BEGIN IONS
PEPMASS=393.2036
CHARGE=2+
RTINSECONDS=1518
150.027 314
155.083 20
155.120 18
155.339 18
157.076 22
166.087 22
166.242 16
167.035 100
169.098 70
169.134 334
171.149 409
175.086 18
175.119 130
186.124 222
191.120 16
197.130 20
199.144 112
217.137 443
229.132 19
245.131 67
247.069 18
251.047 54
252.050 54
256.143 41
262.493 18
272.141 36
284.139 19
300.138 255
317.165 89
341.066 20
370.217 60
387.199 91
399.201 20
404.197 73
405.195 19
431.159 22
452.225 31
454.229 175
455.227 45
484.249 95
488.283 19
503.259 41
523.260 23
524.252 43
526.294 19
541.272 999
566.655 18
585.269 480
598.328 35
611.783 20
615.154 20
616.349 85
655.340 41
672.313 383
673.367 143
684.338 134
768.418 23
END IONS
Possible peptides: {"IMGPPDR": "almost certain"}
Modifications: none | Elemental formula: C33H56N10O10S | Precursor mass error: +3.2 ppm | Matched intensity: 38% | Source protein: Far upstream element-binding protein 2 (Khsrp, Q99PF5) | Order not shown by the fragments: P5-D6
Fragment ions: 175.119 = y1, 217.137 = a2, 245.131 = b2, 284.139 = b3-H2O, 387.199 = y3, 399.201 = b4, 484.249 = y4, 523.260 = y5-H2O, 524.252 = y5-NH3, 541.272 = y5, 672.313 = y6

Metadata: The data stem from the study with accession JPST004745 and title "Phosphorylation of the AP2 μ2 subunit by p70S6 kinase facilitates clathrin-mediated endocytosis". Material from Rattus rattus was analysed. The study asks whether p70S6 kinase phosphorylates the μ2 subunit (Ap2m1) of the endocytic adaptor complex AP2. Conditions of this sample: treatment: p70S6 kinase inhibitor. Enzymatic digestion was performed using trypsin. For these measurements the instrument was LTQ Orbitrap Elite and fragmentation was done by HCD.